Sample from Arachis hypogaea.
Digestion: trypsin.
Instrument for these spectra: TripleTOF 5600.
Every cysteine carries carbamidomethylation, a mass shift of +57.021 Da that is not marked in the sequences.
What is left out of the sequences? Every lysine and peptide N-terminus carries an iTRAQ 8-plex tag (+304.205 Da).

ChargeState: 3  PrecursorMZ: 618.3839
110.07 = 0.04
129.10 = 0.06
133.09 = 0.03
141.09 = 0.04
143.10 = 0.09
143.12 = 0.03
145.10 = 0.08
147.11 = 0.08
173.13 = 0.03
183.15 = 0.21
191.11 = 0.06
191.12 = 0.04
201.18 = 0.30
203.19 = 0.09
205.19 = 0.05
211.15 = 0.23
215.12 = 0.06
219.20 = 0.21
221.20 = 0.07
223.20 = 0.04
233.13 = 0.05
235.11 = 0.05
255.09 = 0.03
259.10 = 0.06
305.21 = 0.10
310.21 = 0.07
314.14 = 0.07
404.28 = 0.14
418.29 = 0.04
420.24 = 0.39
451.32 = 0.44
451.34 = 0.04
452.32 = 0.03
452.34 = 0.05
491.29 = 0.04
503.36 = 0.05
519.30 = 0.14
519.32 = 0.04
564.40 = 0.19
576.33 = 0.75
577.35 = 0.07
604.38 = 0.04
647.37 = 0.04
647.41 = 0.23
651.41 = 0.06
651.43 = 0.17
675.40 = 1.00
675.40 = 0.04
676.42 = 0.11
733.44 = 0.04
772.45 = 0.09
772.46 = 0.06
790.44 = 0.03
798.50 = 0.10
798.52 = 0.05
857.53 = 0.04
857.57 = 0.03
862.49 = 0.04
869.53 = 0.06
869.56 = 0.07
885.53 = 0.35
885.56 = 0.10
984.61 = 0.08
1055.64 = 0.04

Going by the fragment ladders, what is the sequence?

For the precursor at m/z 618.3839 in charge state 3+, the neutral mass is 1852.130 Da.

The y-ion series, read from the C-terminus, with a start of 19.018 (water plus a proton):
y1 451.32: +432.30 = K(+304.21)
y2 564.40: +113.08 = L/I
y3 651.43: +87.03 = S
y4 798.50: +147.07 = F
y5 869.53: +71.03 = A
Gap between the last y ion and the whole peptide (MH+): 983.61 = a gap of unknown composition

From a start of one proton (1.007), the b ions read from the N-terminal end:
b1 420.24: +419.23 = D with the terminal +304.21
b2 519.30: +99.06 = V
b3 576.33: +57.03 = G
b4 675.40: +99.07 = V
b5 772.45: +97.05 = P
b6 885.53: +113.08 = L/I
b7 984.61: +99.08 = V
b8 1055.64: +71.03 = A

We match the spectrum to DVGVPLVAFSLK, calculated mass 1852.128 Da. These steps cannot tell L from I.

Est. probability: 0.99
Identified fragments:
* 235.11 = FS internal
* 305.21 = tag ion
* 310.21 = VPL internal
* 420.24 = b1
* 451.32 = y1
* 519.30 = b2
* 564.40 = y2
* 576.33 = b3
* 651.43 = y3
* 675.40 = b4
* 772.45 = b5
* 798.50 = y4
* 869.53 = y5
* 885.53 = b6
* 984.61 = b7
* 1055.64 = b8